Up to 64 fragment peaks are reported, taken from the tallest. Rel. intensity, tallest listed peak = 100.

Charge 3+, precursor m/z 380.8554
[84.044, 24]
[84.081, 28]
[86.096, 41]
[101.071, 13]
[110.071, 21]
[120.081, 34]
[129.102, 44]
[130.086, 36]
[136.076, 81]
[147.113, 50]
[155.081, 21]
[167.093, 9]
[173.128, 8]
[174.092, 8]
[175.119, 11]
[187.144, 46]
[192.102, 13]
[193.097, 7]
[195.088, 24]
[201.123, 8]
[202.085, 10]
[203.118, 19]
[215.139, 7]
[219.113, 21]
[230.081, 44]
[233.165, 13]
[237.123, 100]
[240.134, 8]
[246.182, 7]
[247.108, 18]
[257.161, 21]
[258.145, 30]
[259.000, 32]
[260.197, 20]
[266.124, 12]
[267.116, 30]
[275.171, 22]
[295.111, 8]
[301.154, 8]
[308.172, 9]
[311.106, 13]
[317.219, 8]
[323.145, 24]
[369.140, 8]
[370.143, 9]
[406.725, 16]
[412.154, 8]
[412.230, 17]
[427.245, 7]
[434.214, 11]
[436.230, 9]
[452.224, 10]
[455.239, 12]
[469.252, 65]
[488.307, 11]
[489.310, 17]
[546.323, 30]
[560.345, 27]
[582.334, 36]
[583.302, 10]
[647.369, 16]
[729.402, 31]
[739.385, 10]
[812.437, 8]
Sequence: TYM(+15.99)FIGHQK
Confidence in the match: 99%
Elemental formula: C52H77N13O14S; Intensity explained: 64%; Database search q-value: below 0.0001; Observed mass: 1139.544 Da; Residues whose order the peaks leave open: T1-M3
Fragment matches: 237.123 is a2; 136.076 is imm. Y; 469.252 is y4; 147.113 is y1; 129.102 is y1-H2O; 86.096 is imm. L/I; 130.086 is y1-NH3; 582.334 is y5; 120.081 is imm. F; 729.402 is y6; 267.116 is internal M(+15.99)F-CO; 258.145 is y2-NH3; 84.081 is imm. K-NH3; 195.088 is internal GH; 84.044 is imm. Q-NH3; 323.145 is internal GHQ; 275.171 is y2; 257.161 is y2-H2O; 110.071 is imm. H; 247.108 is b2-H2O; 412.230 is y3; 101.071 is imm. Q; 311.106 is internal YM(+15.99); 455.239 is internal FIGH; 266.124 is internal HQ; 452.224 is y4-NH3; 308.172 is internal IGH; 436.230 is internal IGHQ; 167.093 is internal GH-CO; 295.111 is internal M(+15.99)F; 412.154 is b3; 812.437 is y7-CH4SO

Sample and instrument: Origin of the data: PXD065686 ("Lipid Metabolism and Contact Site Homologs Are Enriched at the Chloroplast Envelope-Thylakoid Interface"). Sample from Lathyrus oleraceus. Sample details: material: chloroplast membrane fraction; extract: sucrose gradient membrane fraction, in-gel tryptic digest. Enzyme: trypsin. Data were collected on Orbitrap Eclipse.